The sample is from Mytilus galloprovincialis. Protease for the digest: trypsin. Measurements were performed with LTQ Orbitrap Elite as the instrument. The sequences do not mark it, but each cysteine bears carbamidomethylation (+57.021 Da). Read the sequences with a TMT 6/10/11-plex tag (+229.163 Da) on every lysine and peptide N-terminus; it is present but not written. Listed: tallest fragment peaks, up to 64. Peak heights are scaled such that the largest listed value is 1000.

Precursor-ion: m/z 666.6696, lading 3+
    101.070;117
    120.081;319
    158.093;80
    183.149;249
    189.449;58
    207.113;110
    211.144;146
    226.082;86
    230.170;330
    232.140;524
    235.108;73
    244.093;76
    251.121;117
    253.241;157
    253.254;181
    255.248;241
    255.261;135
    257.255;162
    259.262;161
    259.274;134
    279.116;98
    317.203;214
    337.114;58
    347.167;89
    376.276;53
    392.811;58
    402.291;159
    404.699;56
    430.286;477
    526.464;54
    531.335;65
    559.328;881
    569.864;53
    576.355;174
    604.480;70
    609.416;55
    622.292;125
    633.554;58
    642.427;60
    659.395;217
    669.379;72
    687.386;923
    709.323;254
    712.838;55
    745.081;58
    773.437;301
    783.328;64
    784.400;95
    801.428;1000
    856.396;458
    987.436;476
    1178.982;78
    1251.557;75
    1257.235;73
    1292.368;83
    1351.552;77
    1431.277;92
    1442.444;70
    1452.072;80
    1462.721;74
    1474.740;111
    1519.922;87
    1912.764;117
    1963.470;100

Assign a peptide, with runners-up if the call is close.
SLEQNPLMFSFQDGR
Assignment confidence: high

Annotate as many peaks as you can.
232.140 is y2+, 347.167 is y3+, 622.292 is y5+, 709.323 is y6+, 856.396 is y7+, 987.436 is y8+, 317.203 is b1+, 430.286 is b2+, 559.328 is b3+, 687.386 is b4+, 801.428 is b5+, 158.093 is y1-NH3+, 669.379 is b4-H2O+, 784.400 is b5-NH3+, 402.291 is a2+, 531.335 is a3+, 659.395 is a4+, 773.437 is a5+, 183.149 is internal-PL-CO, 207.113 is internal-FS-CO, 211.144 is internal-PL, 235.108 is internal-FS, 244.093 is internal-QD, 251.121 is internal-MF-CO, 279.116 is internal-MF, 101.070 is imm(Q), 120.081 is imm(F), 230.170 is whole tag

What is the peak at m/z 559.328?
The ion observed at m/z 559.328 is b3+. It represents the first 3 residues (SLE), charge 1+.